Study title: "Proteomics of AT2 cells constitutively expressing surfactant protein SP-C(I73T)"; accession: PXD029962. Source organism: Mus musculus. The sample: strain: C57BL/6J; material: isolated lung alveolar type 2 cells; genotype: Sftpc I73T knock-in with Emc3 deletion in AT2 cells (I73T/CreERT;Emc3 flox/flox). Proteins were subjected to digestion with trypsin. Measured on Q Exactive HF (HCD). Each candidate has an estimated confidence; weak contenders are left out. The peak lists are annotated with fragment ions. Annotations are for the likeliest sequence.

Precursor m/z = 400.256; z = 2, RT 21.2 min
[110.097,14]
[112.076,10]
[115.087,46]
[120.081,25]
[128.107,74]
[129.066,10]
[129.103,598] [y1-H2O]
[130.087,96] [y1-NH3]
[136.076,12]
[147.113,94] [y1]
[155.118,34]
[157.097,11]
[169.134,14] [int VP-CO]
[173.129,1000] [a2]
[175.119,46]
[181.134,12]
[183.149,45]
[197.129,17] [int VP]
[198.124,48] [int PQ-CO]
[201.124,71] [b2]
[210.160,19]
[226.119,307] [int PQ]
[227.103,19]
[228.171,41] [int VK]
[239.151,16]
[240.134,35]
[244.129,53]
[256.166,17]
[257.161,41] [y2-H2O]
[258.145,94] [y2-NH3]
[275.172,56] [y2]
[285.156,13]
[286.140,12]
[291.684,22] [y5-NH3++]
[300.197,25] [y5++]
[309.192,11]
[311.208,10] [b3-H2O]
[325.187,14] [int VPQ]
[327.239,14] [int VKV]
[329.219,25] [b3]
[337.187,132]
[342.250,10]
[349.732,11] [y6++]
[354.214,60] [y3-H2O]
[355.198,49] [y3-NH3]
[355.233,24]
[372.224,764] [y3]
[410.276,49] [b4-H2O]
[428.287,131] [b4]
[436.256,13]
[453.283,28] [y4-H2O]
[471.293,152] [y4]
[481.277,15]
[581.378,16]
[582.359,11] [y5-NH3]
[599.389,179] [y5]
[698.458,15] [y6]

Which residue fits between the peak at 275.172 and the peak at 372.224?
The separation is 97.052, consistent with proline (P) at residue mass 97.053.

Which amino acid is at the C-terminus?
It is lysine (K).

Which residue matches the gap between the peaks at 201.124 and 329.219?
The separation is 128.095, consistent with lysine (K) at residue mass 128.095.

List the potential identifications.
  TVKVPQK 0.99

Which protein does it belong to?
Aldehyde dehydrogenase, mitochondrial (Aldh2, P47738), residues 511 to 517.

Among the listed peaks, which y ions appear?
y1, y2, y3, y4, y5 and y6.